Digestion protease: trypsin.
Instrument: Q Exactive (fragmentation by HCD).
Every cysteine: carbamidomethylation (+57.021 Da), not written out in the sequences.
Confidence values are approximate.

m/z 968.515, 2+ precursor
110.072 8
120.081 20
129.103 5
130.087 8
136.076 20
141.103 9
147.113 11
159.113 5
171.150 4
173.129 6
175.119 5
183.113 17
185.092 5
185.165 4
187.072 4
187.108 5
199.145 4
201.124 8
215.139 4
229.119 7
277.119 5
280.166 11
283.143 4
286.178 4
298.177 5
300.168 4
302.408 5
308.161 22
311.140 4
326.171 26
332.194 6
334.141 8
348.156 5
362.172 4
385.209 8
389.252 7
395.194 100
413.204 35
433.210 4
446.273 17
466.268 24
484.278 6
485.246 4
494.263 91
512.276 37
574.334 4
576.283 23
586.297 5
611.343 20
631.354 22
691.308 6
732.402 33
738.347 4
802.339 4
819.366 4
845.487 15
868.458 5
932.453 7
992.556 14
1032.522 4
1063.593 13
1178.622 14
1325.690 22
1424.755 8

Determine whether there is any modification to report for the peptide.
Yes, record cyclisation to pyroglutamate on the N-terminus and a diglycine remnant of ubiquitin on K16.

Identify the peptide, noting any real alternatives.
(pyro)-QTLSVVFDAFITGQGK(gg)K - 99%

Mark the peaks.
120.08 (immonium F), 129.10 (y1-H2O), 130.09 (y1-NH3), 147.11 (y1), 159.11 (int(SV-CO)), 171.15 (int(VV-CO)), 173.13 (int(LS-CO)), 183.11 (int(LS-H2O)), 185.09 (a2), 187.07 (int(DA)), 187.11 (int(SV)), 199.15 (int(VV)), 201.12 (int(LS)), 215.14 (int(TL)), 286.18 (int(SVV)), 298.18 (a3), 300.17 (int(GK(gg))), 308.16 (b3-H2O), 326.17 (b3), 334.14 (int(FDA)), 362.17 (int(VFD)), 385.21 (a4), 389.25 (y2), 395.19 (b4-H2O), 413.20 (b4), 433.21 (int(VFDA)), 446.27 (y3), 484.28 (a5), 485.25 (int(GQGK(gg))), 494.26 (b5-H2O), 512.28 (b5), 574.33 (y4), 611.34 (b6), 631.35 (y5), 732.40 (y6), 845.49 (y7), 992.56 (y8), 1063.59 (y9), 1178.62 (y10), 1325.69 (y11), 1424.76 (y12)
Apparently also in the isolation window: TTYFEIFTAGAGTGEVEVVIQDPM(ox)GQK, charge 3, m/z 968.80; its peaks: 332.19 (y3), 576.28 (y5), 691.31 (y6), 819.37 (y7), 932.45 (y8)